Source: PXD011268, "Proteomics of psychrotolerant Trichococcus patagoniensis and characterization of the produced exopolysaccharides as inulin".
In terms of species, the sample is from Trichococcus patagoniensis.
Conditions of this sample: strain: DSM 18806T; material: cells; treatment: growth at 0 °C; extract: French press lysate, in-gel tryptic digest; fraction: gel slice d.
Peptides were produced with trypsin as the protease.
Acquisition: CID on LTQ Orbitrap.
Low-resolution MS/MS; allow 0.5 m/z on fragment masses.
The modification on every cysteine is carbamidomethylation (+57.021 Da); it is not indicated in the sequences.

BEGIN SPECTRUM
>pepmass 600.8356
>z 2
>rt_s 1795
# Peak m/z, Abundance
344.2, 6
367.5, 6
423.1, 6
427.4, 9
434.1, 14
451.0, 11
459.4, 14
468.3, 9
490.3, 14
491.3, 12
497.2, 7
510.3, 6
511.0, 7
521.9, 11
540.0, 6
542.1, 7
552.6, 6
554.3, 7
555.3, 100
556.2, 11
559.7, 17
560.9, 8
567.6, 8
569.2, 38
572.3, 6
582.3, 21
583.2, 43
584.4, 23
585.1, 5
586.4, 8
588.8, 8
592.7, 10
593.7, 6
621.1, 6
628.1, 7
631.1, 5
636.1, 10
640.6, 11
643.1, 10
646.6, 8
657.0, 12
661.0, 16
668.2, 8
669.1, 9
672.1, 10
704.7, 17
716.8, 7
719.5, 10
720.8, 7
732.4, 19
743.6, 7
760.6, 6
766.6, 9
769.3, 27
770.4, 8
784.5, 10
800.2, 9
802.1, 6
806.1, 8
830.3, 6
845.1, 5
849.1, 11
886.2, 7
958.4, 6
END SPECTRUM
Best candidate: EIIIANIGDSR (confidence 90%)
PTMs: none
Molecular formula: C51H89N15O18
Monoisotopic mass: 1199.6510 Da
Precursor mass error: +4.7 ppm
Explained intensity: 7%
Backbone bonds with an ion: 4 of 10
Protein match: protein-serine/threonine phosphatase (C8U37_101262, A0A2T5IRH3)
Residues: 111-121
Species: Trichococcus patagoniensis
Precursor neutral mass: 1199.657 Da
Order not fixed by the main ion series: E1-I2, N6-I7, G8-R11
Identified fragments: 434.1 y4; 661.0 y6; 732.4 y7; 958.4 y9